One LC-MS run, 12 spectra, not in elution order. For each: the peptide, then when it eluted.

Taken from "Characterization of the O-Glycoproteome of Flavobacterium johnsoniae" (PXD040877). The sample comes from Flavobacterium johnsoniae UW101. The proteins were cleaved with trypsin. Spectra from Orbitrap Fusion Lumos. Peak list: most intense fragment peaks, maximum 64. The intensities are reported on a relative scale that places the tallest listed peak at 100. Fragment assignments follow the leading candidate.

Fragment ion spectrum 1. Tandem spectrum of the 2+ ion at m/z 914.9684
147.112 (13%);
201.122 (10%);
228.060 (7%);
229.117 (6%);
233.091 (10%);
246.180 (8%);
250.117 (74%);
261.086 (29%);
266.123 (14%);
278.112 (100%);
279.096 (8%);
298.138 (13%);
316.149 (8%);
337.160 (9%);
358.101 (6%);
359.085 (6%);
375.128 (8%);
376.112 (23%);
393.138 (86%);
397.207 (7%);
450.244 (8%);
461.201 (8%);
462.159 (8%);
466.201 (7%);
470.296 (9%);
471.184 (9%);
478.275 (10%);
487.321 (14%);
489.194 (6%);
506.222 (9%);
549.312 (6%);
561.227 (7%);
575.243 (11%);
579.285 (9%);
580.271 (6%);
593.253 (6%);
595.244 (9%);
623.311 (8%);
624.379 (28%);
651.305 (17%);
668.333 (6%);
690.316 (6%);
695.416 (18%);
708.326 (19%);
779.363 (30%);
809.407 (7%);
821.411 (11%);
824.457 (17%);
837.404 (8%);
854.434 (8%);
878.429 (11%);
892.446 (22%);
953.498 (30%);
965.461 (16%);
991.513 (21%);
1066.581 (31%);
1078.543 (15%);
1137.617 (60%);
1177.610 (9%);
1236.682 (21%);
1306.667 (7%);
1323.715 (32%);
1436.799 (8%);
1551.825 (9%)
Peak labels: y1 +K 147.112; y2 +V 246.180; y4 +QL 487.321; y5 +H 624.379; y6 +A 695.416; y7 +E 824.457; y8 +E 953.498; y9 +L 1066.581; y10 +A 1137.617; y11 +V 1236.682; y12 +S 1323.715; y13 +L 1436.799; y14 +D 1551.825; b2 +NY 278.112; b3 +D 393.138; b4 +L 506.222; b5 +S 593.253; y4-NH3 470.296; b2-NH3 261.086; b3-H2O 375.128; b3-NH3 376.112; b4-NH3 489.194; b5-H2O 575.243; a2 250.117; LS internal 201.122; DL internal 229.117; HQ internal 266.123; YD internal 279.096; DLS-H2O internal 298.138; DLS internal 316.149; AHQ internal 337.160; AHQL internal 450.244; EAHQ internal 466.201; HQLV internal 478.275
Assignment: NYDLSVALEEAHQLVK
Confidence: 99%
Alternatives: none
RT: 39.8 min

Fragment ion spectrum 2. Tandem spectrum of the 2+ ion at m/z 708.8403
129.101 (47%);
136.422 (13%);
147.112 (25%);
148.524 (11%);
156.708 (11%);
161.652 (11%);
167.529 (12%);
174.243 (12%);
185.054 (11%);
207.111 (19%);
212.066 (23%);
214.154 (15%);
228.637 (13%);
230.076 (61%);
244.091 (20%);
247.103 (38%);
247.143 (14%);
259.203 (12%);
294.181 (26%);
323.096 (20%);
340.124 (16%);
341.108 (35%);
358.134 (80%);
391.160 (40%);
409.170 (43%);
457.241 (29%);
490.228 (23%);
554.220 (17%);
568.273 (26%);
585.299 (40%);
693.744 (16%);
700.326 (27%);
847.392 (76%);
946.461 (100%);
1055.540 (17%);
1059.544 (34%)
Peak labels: y1 +K 147.112; y2 +F 294.181; y3 +Y 457.241; y4 +Q 585.299; y5 +D 700.326; y6 +F 847.392; y7 +V 946.461; y8 +I 1059.544; b2 +DN 230.076; b3 +Q 358.134; y1-H2O 129.101; y4-NH3 568.273; b2-H2O 212.066; b3-H2O 340.124; b3-NH3 341.108; DQ internal 244.091; VF internal 247.143; FDQ internal 391.160; VFDQ internal 490.228; FDQY internal 554.220
Assignment: DNQIVFDQYFK
Confidence: 99%
Alternatives: none
RT: 39.4 min

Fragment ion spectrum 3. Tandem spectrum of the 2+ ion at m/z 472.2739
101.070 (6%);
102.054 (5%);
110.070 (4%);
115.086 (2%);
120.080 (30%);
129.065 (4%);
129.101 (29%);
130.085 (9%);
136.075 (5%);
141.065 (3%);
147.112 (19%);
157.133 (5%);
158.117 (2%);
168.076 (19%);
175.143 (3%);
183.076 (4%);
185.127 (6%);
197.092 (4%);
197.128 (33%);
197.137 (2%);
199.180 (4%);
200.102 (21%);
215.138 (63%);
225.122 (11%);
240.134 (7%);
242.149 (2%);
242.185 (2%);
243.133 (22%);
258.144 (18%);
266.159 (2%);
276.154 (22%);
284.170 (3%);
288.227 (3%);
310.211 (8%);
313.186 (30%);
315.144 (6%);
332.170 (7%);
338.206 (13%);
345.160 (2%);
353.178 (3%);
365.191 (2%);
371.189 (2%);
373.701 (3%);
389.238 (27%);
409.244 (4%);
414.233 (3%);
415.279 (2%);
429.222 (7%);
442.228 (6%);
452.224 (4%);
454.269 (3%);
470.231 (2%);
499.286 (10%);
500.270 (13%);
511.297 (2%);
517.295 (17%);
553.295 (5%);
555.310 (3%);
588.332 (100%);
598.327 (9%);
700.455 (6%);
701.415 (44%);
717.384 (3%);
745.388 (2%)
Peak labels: y1 +K 147.112; y2 +E 276.154; y3 +I 389.238; y4 +Q 517.295; y5 +A 588.332; y6 +I 701.415; b2 +EL 243.133; b5 +IAQ 555.310; y1-H2O 129.101; y1-NH3 130.085; y2-H2O 258.144; y4-H2O 499.286; y4-NH3 500.270; b2-H2O 225.122; b3-H2O 338.206; b4-H2O 409.244; a1 102.054; a2 215.138; IA-CO internal 157.133; IA internal 185.127; AQ internal 200.102; QI internal 242.149; IAQ internal 313.186; QIE-H2O internal 353.178; QIE internal 371.189; AQIE internal 442.228; imm. Q 101.070
Assignment: ELIAQIEK
Confidence: 99%
Alternatives: none
RT: 28.5 min

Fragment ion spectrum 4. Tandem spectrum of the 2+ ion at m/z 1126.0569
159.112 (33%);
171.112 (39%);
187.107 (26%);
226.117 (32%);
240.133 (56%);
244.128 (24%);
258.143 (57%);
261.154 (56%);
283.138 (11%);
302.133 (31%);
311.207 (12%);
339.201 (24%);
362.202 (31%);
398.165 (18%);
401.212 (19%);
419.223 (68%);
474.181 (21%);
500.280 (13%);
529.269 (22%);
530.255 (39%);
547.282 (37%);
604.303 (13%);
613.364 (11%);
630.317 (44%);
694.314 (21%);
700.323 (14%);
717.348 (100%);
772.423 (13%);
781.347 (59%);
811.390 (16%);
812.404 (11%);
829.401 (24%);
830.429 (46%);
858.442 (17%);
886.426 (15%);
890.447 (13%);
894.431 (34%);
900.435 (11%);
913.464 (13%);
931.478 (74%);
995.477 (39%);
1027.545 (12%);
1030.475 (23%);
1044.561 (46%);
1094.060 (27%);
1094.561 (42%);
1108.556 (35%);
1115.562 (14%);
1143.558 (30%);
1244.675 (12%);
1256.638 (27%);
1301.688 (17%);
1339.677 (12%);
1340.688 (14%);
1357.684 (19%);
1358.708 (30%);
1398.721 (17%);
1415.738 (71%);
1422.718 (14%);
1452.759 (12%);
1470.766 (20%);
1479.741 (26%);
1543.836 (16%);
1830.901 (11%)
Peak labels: y2 +NK 261.154; y3 +T 362.202; y4 +G 419.223; y5 +Q 547.282; y6 +M(+15.99) 694.314; y7 +S 781.347; y8 +L 894.431; y9 +T 995.477; y10 +L 1108.556; y14 1422.718; y15 +G 1479.741; y18++ +GDK 890.447; b2 +GI 171.112; b3 +S 258.143; b9 829.401; b10 +G 886.426; b12 +GS 1030.475; b13 +I 1143.558; b14 +L 1256.638; b15 +T 1357.684; b16 +L 1470.766; y2-NH3 244.128; y4-H2O 401.212; y5-NH3 530.255; y6-CH4SO 630.317; y7-CH4SO 717.348; y8-CH4SO 830.429; y9-CH4SO 931.478; y10-CH4SO 1044.561; y12-CH4SO 1244.675; y15-CH4SO 1415.738; y16-CH4SO 1543.836; y18-CH4SO++ 858.442; y19-CH4SO 1830.901; b3-H2O 240.133; b4-H2O 339.201; b9-H2O 811.390; b15-H2O 1339.677; b16-H2O 1452.759; a13 1115.562; p-CH4SO++ 1094.060; SV-CO internal 159.112; SV internal 187.107; SVD internal 302.133; p-CH4SO++ M+1 1094.561; b15-H2O M+1 1340.688
Assignment: GISVDGDKGGGSILTLSM(+15.99)QGTNK
Confidence: 99%
Alternatives: none
RT: 31.4 min

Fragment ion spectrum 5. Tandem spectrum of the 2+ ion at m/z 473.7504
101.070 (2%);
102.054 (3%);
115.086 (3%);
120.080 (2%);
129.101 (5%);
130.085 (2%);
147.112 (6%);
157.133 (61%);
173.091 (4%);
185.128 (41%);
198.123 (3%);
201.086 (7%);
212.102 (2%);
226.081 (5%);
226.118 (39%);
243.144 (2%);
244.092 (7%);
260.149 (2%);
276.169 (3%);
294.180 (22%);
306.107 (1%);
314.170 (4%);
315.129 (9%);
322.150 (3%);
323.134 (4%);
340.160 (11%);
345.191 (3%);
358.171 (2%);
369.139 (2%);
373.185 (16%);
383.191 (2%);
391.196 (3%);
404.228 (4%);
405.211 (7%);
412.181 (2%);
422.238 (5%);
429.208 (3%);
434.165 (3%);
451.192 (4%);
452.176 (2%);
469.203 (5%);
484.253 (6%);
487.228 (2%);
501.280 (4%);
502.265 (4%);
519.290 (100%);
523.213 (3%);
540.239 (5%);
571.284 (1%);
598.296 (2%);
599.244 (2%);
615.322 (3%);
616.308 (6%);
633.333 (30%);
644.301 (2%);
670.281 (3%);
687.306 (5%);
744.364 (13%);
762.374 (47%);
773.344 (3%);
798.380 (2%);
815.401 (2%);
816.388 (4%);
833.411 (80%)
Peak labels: y1 +K 147.112; y2 +F 294.180; y3 +Q 422.238; y4 +P 519.290; y4++ 260.149; y5 +N 633.333; y6 +E 762.374; y7 +A 833.411; b2 +IA 185.128; b3 +E 314.170; y1-H2O 129.101; y1-NH3 130.085; y2-H2O 276.169; y3-H2O 404.228; y3-NH3 405.211; y4-H2O 501.280; y4-NH3 502.265; y5-NH3 616.308; y6-H2O 744.364; y7-H2O 815.401; y7-NH3 816.388; a2 157.133; AE-CO internal 173.091; PQ-CO internal 198.123; AE internal 201.086; NP internal 212.102; EN-H2O internal 226.081; PQ internal 226.118; EN internal 244.092; AEN internal 315.129; NPQ internal 340.160; PQF internal 373.185; AENP internal 412.181; ENPQ internal 469.203; NPQF internal 487.228; imm. Q 101.070; imm. E 102.054; imm. F 120.080
Assignment: IAENPQFK
Confidence: 99%
Alternatives: none
RT: 23.1 min

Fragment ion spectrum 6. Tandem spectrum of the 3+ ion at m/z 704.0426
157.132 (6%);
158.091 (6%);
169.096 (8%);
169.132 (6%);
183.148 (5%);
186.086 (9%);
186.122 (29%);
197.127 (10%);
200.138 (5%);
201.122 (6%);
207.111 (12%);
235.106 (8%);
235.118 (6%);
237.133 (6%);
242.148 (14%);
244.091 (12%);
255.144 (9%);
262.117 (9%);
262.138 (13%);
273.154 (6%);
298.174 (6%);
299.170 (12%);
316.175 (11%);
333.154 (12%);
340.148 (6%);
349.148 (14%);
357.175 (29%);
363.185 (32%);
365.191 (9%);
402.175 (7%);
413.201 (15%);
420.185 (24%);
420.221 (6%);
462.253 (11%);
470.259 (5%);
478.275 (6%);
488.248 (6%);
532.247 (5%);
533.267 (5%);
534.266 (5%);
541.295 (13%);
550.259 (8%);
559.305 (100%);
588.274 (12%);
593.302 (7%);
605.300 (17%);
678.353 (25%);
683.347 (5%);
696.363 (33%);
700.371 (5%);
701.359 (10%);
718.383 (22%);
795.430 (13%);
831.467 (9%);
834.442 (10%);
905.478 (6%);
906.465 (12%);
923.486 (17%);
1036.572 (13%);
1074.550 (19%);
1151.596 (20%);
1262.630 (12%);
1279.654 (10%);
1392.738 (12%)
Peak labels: y2 +DK 262.138; y3 +T 363.185; y4 +V 462.253; y5 +P 559.305; y6 +H 696.363; y7 +V 795.430; y8 +Q 923.486; y9 +I 1036.572; y10 +D 1151.596; y11 +Q 1279.654; y12 +L 1392.738; b2 +GK 186.122; b3 +S 273.154; b4 +F 420.221; b5 +N 534.266; b6 +A 605.300; b7 +I 718.383; b8 +L 831.467; b10 +QD 1074.550; y5-H2O 541.295; y6-H2O 678.353; y8-H2O 905.478; y8-NH3 906.465; y11-NH3 1262.630; b2-NH3 169.096; b3-H2O 255.144; b6-NH3 588.274; b7-H2O 700.371; b7-NH3 701.359; NA-CO internal 158.091; PV-CO internal 169.132; NA internal 186.086; PV internal 197.127; VT internal 201.122; SF-CO internal 207.111; SF internal 235.106; HP internal 235.118; VH internal 237.133; LQ internal 242.148; QD internal 244.091; FN internal 262.117; PVT internal 298.174; NAI internal 299.170; FNA internal 333.154; SFN internal 349.148; LQD internal 357.175; QVH internal 365.191; PVTD internal 413.201; SFNA internal 420.185; ILQD internal 470.259; IQVH internal 478.275
Assignment: GKSFNAILQDIQVHPVTDK
Confidence: 99%
Alternatives: none
RT: 33.5 min

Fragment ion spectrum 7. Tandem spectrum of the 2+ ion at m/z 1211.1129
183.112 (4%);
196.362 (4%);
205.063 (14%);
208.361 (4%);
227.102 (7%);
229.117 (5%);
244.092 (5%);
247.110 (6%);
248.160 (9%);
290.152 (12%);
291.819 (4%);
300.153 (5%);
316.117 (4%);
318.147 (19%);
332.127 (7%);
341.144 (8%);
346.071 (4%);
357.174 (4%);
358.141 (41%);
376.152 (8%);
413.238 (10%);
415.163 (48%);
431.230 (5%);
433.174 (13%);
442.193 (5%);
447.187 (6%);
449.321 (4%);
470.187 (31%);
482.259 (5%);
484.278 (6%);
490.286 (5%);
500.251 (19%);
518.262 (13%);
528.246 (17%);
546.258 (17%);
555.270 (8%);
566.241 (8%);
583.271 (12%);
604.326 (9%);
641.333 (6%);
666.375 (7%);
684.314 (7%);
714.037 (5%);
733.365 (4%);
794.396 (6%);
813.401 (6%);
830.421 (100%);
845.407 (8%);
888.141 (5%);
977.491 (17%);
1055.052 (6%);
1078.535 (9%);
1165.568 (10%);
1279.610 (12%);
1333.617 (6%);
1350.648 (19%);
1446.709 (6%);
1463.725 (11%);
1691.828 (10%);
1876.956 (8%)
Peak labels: y2 +TK 248.160; y4 +EL 490.286; y5 +N 604.326; y6 +E 733.365; y7 +P 830.421; y8 +F 977.491; y9 +T 1078.535; y10 +S 1165.568; y11 +N 1279.610; y12 +A 1350.648; y13 +L 1463.725; y15 +DL 1691.828; b2 +EV 229.117; b3 +M(+15.99) 376.152; b4 +G 433.174; b5 +I 546.258; b8 +LAD 845.407; y7-NH3 813.401; y12-NH3 1333.617; y13-NH3 1446.709; b3-H2O 358.141; b4-H2O 415.163; b5-CH4SO 482.259; b5-H2O 528.246; b6-H2O 641.333; b7-CH4SO 666.375; a5 518.262; M(+15.99)G internal 205.063; PE internal 227.102; EN internal 244.092; VM(+15.99) internal 247.110; LAD internal 300.153; M(+15.99)GI internal 318.147; PEN internal 341.144; NEL internal 357.174; ILAD internal 413.238; M(+15.99)GIL internal 431.230; PENE internal 470.187; PENEL internal 583.271; PENELT internal 684.314
Assignment: EVM(+15.99)GILADLLANSTFPENELTK
Confidence: 99%
Alternatives: none
RT: 49.7 min

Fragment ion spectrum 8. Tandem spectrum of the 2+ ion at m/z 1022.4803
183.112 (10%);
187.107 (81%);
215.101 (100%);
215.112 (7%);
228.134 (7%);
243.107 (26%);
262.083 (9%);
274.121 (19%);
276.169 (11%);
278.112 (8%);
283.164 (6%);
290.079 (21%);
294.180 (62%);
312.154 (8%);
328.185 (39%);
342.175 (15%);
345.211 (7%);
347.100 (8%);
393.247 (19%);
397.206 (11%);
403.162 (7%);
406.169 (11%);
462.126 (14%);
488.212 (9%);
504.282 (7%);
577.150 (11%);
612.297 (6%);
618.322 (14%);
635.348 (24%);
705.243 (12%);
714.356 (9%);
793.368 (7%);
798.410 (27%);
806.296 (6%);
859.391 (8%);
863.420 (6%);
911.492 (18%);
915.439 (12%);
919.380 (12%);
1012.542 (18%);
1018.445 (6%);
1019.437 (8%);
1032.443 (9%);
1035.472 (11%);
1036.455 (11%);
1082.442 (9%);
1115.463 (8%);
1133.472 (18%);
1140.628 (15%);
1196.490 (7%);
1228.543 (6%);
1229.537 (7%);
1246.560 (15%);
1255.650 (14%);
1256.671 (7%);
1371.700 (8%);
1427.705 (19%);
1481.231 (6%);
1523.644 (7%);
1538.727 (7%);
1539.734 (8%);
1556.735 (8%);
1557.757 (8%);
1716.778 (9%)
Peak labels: y2 +FK 294.180; y3 +V 393.247; y5 +NQ 635.348; y6 +Y 798.410; y7 +L 911.492; y8 +T 1012.542; y9 +K 1140.628; y10 +D 1255.650; y12 +GD 1427.705; y12++ 714.356; y13 +E 1556.735; y14 +C(+57.02) 1716.778; y15++ +L 915.439; b2 +DV 215.101; b3 +L 328.185; b4 +C(+57.02) 488.212; b10 1133.472; b11 +L 1246.560; b13 +YN 1523.644; y2-H2O 276.169; y4-NH3 504.282; y5-NH3 618.322; y13-H2O 1538.727; y13-NH3 1539.734; b10-H2O 1115.463; b11-H2O 1228.543; b11-NH3 1229.537; a2 187.107; NQ-CO internal 215.112; QV internal 228.134; NQ internal 243.107; C(+57.02)E-CO internal 262.083; LC(+57.02) internal 274.121; YN internal 278.112; C(+57.02)E internal 290.079; NQV internal 342.175; C(+57.02)EG internal 347.100; LC(+57.02)E internal 403.162; YNQ internal 406.169; C(+57.02)EGD internal 462.126
Assignment: DVLC(+57.02)EGDDKTLYNQVFK
Confidence: 99%
Alternatives: none
RT: 36.4 min

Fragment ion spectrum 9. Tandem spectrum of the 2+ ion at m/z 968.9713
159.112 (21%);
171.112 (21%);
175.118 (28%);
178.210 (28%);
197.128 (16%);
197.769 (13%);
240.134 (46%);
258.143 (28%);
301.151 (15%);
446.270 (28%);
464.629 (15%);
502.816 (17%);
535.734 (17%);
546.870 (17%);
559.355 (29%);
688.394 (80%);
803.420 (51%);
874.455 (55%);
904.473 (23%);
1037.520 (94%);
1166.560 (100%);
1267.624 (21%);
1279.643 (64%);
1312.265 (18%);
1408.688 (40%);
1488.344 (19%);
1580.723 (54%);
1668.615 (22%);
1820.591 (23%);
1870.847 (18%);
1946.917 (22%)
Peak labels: y1 +R 175.118; y4 +TLG 446.270; y5 +I 559.355; y6 +E 688.394; y7 +D 803.420; y8 +A 874.455; y9 +Y 1037.520; y10 +E 1166.560; y11 +L 1279.643; y12 +E 1408.688; y14 +GD 1580.723; b2 +GI 171.112; b3 +S 258.143; b3-H2O 240.134
Assignment: GISVGDELEYADEITLGR
Confidence: 99%
Alternatives: none
RT: 42.9 min

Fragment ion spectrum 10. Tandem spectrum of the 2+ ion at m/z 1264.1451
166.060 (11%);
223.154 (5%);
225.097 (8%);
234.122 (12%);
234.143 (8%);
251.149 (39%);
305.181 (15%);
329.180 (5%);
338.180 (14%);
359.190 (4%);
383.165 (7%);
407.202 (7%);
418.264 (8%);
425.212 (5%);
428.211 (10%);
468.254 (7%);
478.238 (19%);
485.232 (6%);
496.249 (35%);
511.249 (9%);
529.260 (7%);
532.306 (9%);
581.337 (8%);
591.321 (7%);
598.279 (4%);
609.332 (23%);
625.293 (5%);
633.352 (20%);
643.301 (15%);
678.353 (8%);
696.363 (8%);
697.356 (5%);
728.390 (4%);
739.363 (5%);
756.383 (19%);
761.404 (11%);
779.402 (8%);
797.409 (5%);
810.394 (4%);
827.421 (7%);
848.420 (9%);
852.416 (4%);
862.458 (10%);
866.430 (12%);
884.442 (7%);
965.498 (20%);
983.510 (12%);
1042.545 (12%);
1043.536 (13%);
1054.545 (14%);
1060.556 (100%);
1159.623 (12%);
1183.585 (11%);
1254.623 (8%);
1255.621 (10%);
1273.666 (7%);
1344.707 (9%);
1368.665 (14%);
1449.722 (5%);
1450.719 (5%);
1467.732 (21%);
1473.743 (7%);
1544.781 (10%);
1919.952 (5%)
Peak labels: y2 +SK 234.143; y3 +A 305.181; y4 +I 418.264; y5 +N 532.306; y6 +T 633.352; y7 +Q 761.404; y8 +T 862.458; y10 +PT 1060.556; y11 +V 1159.623; y12 +N 1273.666; y13 +A 1344.707; y14 +E 1473.743; y15 +A 1544.781; b2 +IH 251.149; b3 +S 338.180; b4 +S 425.212; b5 +A 496.249; b6 +L 609.332; b7 +S 696.363; b8 +T 797.409; b9 +S 884.442; b10 +V 983.510; b11 +A 1054.545; b12 +E 1183.585; b13 +A 1254.623; b14 +N 1368.665; b15 +V 1467.732; y10-H2O 1042.545; y10-NH3 1043.536; b4-H2O 407.202; b5-H2O 478.238; b6-H2O 591.321; b7-H2O 678.353; b8-H2O 779.402; b9-H2O 866.430; b10-H2O 965.498; b15-H2O 1449.722; b15-NH3 1450.719; a2 223.154; a5 468.254; a6 581.337; p-NH3++ 1255.621; HS internal 225.097; TNI internal 329.180; SSAL internal 359.190; HSSA internal 383.165; PTTQ internal 428.211; PTTQT internal 529.260; PTTQTN internal 643.301
Assignment: IHSSALSTSVAEANVPTTQTNIASK
Confidence: 99%
Alternatives: none
RT: 29.2 min

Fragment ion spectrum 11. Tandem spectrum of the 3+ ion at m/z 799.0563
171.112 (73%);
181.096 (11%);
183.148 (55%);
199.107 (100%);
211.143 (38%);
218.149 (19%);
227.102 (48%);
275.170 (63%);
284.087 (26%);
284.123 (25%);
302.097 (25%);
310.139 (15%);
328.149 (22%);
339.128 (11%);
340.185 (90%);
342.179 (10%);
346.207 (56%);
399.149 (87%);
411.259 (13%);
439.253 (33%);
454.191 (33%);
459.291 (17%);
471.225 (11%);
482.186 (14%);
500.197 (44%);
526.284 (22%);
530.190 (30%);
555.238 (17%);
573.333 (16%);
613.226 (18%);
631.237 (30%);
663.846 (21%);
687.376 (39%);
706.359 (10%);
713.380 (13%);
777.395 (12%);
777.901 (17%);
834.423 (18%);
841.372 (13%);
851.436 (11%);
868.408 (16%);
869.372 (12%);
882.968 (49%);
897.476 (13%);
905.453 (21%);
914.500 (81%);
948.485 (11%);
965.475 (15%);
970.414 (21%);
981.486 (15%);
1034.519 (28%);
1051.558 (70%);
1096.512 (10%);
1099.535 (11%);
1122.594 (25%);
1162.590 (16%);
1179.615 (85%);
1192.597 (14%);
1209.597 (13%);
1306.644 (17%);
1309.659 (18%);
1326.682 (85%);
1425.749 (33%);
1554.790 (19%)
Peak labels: y2 +AK 218.149; y3 +G 275.170; y4 +A 346.207; y5 +L 459.291; y6 +N 573.333; y7 +N 687.376; y9 +NL 914.500; y10 +H 1051.558; y10++ 526.284; y11 +A 1122.594; y12 +G 1179.615; y13 +F 1326.682; y13++ 663.846; y14 +V 1425.749; y14++ 713.380; y15 +E 1554.790; y15++ 777.901; y17++ +PI 882.968; y18++ +M 948.485; y20++ +GD 1034.519; b2 +TP 199.107; b3 +E 328.149; b5 +GD 500.197; b6 +M 631.237; b8 +PI 841.372; b9 +E 970.414; y9-NH3 897.476; y12-NH3 1162.590; y13-NH3 1309.659; b2-H2O 181.096; b3-H2O 310.139; b5-H2O 482.186; b6-H2O 613.226; a2 171.112; PI-CO internal 183.148; PI internal 211.143; PE internal 227.102; EGD-H2O internal 284.087; PEG internal 284.123; EGD internal 302.097; PIE internal 340.185; PEGD internal 399.149; PIEV internal 439.253; MPIE internal 471.225; PEGDM internal 530.190
Assignment: TPEGDMPIEVFGAHNLNNLAGAK
Confidence: 99%
Alternatives: none
RT: 37.4 min

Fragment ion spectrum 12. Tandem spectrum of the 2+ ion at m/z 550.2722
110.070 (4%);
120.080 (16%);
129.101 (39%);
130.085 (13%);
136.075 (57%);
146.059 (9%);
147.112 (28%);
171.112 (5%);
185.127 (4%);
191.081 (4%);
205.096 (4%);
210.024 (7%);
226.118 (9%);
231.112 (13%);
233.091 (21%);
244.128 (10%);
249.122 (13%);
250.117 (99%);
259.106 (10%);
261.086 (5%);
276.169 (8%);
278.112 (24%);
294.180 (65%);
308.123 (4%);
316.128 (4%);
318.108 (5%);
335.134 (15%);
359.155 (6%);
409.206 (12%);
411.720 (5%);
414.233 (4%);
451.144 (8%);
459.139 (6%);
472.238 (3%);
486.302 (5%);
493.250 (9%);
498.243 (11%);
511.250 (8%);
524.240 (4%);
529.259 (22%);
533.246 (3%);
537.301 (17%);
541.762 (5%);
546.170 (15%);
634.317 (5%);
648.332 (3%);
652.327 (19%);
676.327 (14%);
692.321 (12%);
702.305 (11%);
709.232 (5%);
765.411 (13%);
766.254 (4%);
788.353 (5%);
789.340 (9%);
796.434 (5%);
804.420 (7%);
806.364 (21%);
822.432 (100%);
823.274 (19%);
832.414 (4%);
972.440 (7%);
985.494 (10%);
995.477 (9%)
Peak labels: y1 +K 147.112; y2 +F 294.180; y3 +D 409.206; y4 +K 537.301; y5 +D 652.327; y6 +L 765.411; y7 +G 822.432; y7++ 411.720; y8 +Y 985.494; y8++ 493.250; b2 +NY 278.112; b3 +G 335.134; b7 806.364; y1-H2O 129.101; y1-NH3 130.085; y2-H2O 276.169; y5-H2O 634.317; y7-H2O 804.420; b2-NH3 261.086; b3-NH3 318.108; b7-H2O 788.353; b7-NH3 789.340; a2 250.117; p-NH3++ 541.762; GL internal 171.112; DK internal 244.128; DKD internal 359.155; GLDK internal 414.233; LDKD internal 472.238; imm. F 120.080; imm. Y 136.075
Assignment: NYGLDKDFK
Confidence: 99%
Alternatives: none
RT: 24.9 min